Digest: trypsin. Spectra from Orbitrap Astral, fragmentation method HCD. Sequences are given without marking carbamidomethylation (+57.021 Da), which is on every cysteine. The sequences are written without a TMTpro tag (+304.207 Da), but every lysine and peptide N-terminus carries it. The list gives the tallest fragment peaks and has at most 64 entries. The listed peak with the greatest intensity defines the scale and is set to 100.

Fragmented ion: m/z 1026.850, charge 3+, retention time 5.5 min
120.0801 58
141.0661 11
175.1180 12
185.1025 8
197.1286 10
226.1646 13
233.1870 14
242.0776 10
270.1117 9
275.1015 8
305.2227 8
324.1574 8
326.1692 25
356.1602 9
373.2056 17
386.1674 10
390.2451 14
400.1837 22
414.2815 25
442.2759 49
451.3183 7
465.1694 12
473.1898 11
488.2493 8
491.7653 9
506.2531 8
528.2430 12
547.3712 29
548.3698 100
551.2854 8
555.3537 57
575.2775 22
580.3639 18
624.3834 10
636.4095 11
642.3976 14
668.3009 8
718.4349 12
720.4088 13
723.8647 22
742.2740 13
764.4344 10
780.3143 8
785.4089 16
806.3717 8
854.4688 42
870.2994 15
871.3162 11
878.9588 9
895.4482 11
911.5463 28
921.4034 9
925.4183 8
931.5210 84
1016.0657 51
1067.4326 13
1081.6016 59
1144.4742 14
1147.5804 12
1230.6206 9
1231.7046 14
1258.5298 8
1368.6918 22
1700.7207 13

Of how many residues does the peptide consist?
Residue count: 23.

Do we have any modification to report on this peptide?
Yes, it carries oxidation on M15.

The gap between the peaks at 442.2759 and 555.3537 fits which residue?
The spacing of 113.0778 matches leucine or isoleucine (L/I), whose residue mass is 113.0841.

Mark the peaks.
VP internal 197.1286
y1^2 226.1646
PVE internal 326.1692
a1 414.2815
b1 442.2759
y1 451.3183
b6^2 491.7653
y2 548.3698
b2 555.3537
b3-H2O 624.3834
b3 642.3976
b11^2 785.4089
b5 854.4688
y6 931.5210
b7 1081.6016
y8 1147.5804
y9-CH4SO 1230.6206

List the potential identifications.
HISPDQVPVEYGGTM(ox)TDPDGNPK, secure

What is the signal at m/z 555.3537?
Peak at m/z 555.3537, assigned b2: the first 2 residues (HI), charge 1+.

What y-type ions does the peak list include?
y1, y2, y6 and y8.